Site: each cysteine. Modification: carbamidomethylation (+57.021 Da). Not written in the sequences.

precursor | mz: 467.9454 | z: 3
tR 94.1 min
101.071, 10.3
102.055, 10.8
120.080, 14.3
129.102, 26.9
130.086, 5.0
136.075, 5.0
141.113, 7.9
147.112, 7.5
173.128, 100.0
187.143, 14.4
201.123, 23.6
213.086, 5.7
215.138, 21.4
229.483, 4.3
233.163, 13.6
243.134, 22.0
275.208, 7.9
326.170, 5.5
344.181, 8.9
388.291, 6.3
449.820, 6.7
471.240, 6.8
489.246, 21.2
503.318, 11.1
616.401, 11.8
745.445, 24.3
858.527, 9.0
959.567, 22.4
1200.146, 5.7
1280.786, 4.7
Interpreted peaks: 147.112 [y1 +K], 275.208 [y2 +K], 388.291 [y3 +I], 503.318 [y4 +D], 616.401 [y5 +L], 745.445 [y6 +E], 858.527 [y7 +I], 959.567 [y8 +T], 201.123 [b2 +TV], 129.102 [y1-H2O], 130.086 [y1-NH3], 173.128 [a2], 187.143 [internal-TI-CO], 215.138 [internal-TI], 243.134 [internal-LE], 326.170 [internal-LET-H2O], 344.181 [internal-LET], 471.240 [internal-IELD], 102.055 [E immonium]
Match: TVLETIELDIKK (0.99)
Elemental formula: C63H112N14O21; Matched intensity: 78%; Organism: Bacillus atrophaeus; Observed mass: 1400.814 Da

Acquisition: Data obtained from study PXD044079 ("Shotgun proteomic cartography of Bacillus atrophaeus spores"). Sample source (organism): Bacillus atrophaeus ATCC 9372. Experimental condition: strain: ATCC 9372; material: spores; extract: SDS-PAGE single band, trypsin digest. Protease: trypsin. Data acquired on Q Exactive HF.